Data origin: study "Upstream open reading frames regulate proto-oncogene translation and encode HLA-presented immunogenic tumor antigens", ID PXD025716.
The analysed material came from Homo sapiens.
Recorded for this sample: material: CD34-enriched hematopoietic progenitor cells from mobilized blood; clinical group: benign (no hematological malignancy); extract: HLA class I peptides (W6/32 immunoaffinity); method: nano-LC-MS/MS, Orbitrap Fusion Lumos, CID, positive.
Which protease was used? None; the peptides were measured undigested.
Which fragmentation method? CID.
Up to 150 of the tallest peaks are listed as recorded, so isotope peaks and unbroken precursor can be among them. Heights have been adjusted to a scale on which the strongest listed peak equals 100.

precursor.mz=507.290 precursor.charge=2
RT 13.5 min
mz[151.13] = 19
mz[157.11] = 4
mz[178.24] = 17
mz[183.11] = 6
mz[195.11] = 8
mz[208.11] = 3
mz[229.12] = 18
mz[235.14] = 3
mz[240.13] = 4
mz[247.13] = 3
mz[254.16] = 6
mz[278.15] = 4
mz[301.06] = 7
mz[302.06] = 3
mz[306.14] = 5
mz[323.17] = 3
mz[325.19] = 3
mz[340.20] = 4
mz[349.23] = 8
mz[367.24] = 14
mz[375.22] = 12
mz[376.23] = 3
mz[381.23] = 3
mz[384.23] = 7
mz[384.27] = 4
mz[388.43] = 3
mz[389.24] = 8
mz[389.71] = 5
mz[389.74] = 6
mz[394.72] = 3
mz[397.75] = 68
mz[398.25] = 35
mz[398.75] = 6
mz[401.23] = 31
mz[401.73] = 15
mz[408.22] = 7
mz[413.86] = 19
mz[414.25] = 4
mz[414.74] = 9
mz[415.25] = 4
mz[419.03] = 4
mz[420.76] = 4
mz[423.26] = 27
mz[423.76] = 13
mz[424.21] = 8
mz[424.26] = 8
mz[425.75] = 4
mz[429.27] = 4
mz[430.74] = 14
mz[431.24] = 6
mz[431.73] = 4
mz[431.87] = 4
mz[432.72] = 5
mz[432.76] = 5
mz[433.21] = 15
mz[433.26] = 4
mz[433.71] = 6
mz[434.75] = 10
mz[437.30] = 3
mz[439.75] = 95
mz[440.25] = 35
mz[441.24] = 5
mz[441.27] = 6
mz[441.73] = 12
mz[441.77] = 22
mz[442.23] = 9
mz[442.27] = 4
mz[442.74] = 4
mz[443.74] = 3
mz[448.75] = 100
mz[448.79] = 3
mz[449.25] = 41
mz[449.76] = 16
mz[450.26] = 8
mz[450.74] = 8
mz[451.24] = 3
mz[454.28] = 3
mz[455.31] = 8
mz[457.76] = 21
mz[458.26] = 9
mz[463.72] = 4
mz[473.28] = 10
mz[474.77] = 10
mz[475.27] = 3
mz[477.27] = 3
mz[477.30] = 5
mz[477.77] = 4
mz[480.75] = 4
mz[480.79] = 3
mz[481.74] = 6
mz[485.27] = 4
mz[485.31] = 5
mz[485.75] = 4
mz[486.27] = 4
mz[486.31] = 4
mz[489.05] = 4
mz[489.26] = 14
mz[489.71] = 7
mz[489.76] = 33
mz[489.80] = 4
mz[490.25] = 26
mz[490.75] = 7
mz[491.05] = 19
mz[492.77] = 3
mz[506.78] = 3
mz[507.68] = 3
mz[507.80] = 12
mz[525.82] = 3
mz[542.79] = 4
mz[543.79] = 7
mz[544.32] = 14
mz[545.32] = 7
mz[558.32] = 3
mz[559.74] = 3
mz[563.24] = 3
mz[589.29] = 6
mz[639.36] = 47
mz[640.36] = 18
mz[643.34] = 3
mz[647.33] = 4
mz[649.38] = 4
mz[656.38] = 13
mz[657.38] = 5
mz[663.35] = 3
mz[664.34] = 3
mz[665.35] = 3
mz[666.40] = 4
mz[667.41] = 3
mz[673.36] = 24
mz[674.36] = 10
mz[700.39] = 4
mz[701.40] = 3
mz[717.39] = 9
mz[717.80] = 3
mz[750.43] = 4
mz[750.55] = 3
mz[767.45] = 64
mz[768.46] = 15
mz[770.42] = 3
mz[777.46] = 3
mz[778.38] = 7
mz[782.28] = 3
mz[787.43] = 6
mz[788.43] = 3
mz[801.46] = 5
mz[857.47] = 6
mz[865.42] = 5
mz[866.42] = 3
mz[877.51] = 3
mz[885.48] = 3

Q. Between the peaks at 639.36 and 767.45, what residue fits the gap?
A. The two peaks differ by 128.09; this matches lysine (K), residue mass 128.09.

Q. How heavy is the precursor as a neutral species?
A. Applying (m/z − 1.00728) × 2 yields 1012.565 Da.

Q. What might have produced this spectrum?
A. RPISGQKEV [secure]

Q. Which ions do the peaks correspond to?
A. b8^2+ 448.75 | b8-H2O^2+ 439.75 | b7 767.45 | b6 639.36 | b8^2+ 13C 449.25 | b8-H2O^2+ 13C 440.25 | y2-H2O 229.12 | b6 13C 640.36 | b7 13C 768.46 | b3 367.24 | y3 375.22 | b3-H2O 349.23 | b7^2+ 384.23 | b2 254.16 | y8 857.47 | y4-H2O 485.27 | y6 647.33 | y2 247.13 | b4 454.28
Likely co-fragmented peptide: NPKEAGQRL, charge 2, m/z 506.78; its peaks: b3 340.20 | y4 473.28 | y5 544.32 | y6 673.36 | y7 801.46